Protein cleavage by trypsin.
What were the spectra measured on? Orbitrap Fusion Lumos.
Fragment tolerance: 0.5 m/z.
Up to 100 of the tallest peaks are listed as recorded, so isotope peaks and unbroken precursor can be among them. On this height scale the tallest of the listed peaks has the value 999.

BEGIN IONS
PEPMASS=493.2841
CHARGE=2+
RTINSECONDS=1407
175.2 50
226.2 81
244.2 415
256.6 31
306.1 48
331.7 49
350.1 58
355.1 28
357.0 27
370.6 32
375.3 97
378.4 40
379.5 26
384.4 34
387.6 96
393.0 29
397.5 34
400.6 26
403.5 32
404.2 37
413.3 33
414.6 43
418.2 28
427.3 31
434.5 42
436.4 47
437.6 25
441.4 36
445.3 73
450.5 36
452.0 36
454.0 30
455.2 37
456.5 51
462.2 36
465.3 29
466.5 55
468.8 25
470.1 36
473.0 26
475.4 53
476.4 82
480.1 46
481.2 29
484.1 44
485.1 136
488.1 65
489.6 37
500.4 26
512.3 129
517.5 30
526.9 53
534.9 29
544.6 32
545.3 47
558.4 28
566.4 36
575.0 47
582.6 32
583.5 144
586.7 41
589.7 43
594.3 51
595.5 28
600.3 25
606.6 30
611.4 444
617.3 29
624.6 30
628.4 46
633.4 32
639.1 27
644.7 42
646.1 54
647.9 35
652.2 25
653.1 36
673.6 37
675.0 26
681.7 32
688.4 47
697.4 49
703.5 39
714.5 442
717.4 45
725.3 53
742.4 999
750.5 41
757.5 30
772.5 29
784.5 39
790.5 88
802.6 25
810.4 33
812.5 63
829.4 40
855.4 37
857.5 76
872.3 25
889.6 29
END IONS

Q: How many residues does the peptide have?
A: Length: 9 residues.

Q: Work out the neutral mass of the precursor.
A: From (m/z − 1.00728) × 2 we get 984.554 Da.

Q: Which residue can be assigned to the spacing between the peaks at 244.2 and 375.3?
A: Here the gap is 131.1, a match for methionine (M) with its residue mass of 131.0.

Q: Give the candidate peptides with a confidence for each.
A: RGVQAVMPK
Confidence in the match: secure

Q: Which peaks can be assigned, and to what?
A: 226.2 y2-18; 244.2 y2; 375.3 y3; 441.4 b4; 485.1 precursor-17^2+; 512.3 b5; 545.3 y5; 583.5 a6; 594.3 b6-17; 611.4 b6; 714.5 a7; 742.4 b7; 772.5 y7; 812.5 y8-17

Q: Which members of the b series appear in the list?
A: b4, b5, b6 and b7.

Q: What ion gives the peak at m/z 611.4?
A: m/z 611.4 = b6; the first 6 residues (RGVQAV), charge 1+.

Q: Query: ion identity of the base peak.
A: Peak m/z 742.4 -> b7: the first 7 residues (RGVQAVM), charge 1+.

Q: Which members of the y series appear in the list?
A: y2, y3, y5 and y7.